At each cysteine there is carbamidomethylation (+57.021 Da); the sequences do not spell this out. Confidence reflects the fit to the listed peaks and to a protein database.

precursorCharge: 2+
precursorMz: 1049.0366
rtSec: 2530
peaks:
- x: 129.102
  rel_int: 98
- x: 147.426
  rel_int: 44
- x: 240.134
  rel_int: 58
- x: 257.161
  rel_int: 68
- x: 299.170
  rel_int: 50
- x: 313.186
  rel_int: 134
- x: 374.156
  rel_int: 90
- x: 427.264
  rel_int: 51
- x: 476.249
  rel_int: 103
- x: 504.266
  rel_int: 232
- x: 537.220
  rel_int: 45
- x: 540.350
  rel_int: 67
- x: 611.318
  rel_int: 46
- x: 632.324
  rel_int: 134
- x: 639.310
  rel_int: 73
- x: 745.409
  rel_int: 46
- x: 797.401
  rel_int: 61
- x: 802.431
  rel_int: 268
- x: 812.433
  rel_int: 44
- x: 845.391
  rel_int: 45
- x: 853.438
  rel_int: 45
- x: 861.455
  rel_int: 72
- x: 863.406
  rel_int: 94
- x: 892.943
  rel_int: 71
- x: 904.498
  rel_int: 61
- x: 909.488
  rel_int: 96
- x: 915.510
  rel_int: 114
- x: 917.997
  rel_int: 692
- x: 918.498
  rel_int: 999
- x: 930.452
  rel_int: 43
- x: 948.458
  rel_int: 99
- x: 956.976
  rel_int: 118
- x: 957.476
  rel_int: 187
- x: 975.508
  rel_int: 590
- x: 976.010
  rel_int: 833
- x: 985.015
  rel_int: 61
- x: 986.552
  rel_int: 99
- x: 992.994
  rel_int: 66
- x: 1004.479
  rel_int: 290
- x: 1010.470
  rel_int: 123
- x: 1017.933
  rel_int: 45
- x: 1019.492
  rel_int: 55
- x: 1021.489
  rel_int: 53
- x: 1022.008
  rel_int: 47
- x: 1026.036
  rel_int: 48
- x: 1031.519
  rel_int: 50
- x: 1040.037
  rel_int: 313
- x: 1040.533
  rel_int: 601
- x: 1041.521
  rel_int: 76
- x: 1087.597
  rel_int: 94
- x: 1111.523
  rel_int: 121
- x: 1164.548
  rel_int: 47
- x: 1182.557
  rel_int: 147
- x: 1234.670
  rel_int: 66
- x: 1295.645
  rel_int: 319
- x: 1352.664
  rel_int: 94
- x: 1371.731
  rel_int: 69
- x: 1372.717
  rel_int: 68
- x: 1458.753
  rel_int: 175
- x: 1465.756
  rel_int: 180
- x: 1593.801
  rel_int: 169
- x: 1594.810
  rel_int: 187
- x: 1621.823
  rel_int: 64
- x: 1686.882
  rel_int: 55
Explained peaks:
internal QK: 257.161
internal GLQ: 299.170
b3: 313.186
internal GLQK: 427.264
b4: 476.249
y4: 504.266
a5: 611.318
y5: 632.324
b5: 639.310
y6: 745.409
b14^2: 797.401
y7: 802.431
b7-18: 845.391
b15^2: 861.455
b7: 863.406
y15^2: 892.943
b16-17^2: 909.488
y8: 915.510
b16^2: 917.997
b16^2+i: 918.498
y16-17^2: 948.458
y16^2: 956.976
y16^2+i: 957.476
b17^2: 975.508
b17^2+i: 976.010
y9: 986.552
b8: 1010.470
parent-18^2: 1040.037
parent-17^2: 1040.533
y10: 1087.597
b9: 1111.523
b10-18: 1164.548
b10: 1182.557
y11: 1234.670
b11: 1295.645
b12: 1352.664
y12: 1371.731
y13: 1458.753
b13: 1465.756
b14: 1593.801
b14+i: 1594.810
y14: 1621.823
Interpretation: LAQYYSHFTALGLQKIDE [confident, 99%]
PTMs: none | Chemical formula: C97H145N23O29 | Monoisotopic mass: 2096.0579 Da | Precursor mass error: +0.4 ppm | Backbone bonds with an ion: 16 of 17 | Observed mass: 2096.059 Da | Order taken from the database: L1-A2

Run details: Recorded for this sample: run type: standard. For these spectra the fragmentation method was HCD. Sample: chemically synthesised peptides.